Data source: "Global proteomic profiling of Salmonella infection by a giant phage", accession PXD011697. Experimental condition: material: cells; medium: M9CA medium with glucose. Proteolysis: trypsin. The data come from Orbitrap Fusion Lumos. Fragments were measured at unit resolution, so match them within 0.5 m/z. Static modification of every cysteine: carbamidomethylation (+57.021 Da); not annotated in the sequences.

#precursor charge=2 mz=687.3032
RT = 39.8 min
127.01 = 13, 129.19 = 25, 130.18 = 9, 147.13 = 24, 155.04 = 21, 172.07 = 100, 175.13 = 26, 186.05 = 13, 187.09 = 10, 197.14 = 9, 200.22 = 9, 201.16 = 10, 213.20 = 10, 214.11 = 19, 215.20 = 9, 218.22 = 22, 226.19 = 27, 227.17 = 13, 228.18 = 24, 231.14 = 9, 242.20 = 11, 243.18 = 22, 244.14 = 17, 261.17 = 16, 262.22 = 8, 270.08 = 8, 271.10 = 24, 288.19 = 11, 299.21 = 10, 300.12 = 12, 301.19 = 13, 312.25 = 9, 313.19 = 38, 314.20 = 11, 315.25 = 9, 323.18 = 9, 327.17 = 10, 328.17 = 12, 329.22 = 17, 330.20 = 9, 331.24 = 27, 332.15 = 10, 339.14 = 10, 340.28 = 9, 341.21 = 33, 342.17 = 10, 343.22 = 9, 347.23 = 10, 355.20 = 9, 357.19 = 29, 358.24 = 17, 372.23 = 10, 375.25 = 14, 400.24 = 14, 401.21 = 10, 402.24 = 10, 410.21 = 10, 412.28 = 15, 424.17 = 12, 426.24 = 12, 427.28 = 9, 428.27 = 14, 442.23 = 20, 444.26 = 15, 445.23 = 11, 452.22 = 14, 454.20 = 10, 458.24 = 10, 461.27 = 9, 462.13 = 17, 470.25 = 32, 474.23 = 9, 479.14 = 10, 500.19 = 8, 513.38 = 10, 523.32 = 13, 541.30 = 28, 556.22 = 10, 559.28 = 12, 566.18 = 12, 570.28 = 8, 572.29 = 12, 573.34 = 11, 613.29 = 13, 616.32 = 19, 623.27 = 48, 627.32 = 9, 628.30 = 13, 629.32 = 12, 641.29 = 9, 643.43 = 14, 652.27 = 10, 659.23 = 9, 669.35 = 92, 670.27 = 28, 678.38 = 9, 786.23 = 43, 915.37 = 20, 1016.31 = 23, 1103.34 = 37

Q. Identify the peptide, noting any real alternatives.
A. GNVSTEYGSW[Dioxidation]NK
Reliability: 0.90

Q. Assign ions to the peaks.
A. y1 (147.13) | b2-NH3 (155.04) | b2 (172.07) | a3 or y2-H2O (243.18) | y2 (261.17) | b3 (271.10) | b4-NH3 (341.21) | b5-NH3 (442.23) | y3-NH3 (462.13) | y3 (479.14) | y4 (566.18) | y5 (623.27) | parent-H2O²⁺ (678.38) | y6 (786.23) | y7 (915.37) | y8 (1016.31) | y9 (1103.34)

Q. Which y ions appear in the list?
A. y1, y2, y3, y4, y5, y6, y7, y8 and y9.

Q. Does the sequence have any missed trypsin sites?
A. There are none.

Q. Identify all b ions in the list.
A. b2 and b3.